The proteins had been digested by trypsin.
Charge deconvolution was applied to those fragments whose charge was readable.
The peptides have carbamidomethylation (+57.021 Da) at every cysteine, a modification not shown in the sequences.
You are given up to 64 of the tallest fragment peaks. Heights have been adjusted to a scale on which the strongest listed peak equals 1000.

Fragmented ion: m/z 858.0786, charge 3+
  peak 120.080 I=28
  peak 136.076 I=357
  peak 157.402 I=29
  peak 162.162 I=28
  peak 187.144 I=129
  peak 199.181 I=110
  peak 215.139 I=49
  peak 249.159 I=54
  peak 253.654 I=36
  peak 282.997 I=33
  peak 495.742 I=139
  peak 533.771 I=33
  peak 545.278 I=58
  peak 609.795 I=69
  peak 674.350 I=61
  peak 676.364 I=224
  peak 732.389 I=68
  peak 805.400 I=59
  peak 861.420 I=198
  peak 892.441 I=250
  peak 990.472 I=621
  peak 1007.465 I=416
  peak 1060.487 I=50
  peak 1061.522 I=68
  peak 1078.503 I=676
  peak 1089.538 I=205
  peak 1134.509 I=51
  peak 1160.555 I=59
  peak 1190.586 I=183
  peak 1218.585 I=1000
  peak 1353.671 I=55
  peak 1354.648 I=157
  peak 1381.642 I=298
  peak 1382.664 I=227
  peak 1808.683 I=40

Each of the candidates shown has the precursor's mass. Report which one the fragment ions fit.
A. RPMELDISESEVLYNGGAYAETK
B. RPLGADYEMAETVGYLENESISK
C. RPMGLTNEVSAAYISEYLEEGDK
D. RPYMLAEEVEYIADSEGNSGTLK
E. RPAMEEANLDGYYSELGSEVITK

Candidate D: RPYMLAEEVEYIADSEGNSGTLK. Looking at matched b and y ions, we get 0 for A, 0 for B, 0 for C, 15 for D and 0 for E.

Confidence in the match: firm, 99%
Fragment assignments:
136.076: Imm-Y
187.144: TL-CO internal
215.139: TL internal
495.742: b8^2
545.278: b9^2
609.795: b10^2
676.364: y7
732.389: b6
805.400: y8
861.420: b7
892.441: y9
990.472: b8
1007.465: y10
1060.487: y11-H2O
1078.503: y11
1089.538: b9
1190.586: a10
1218.585: b10
1354.648: y13
1381.642: b11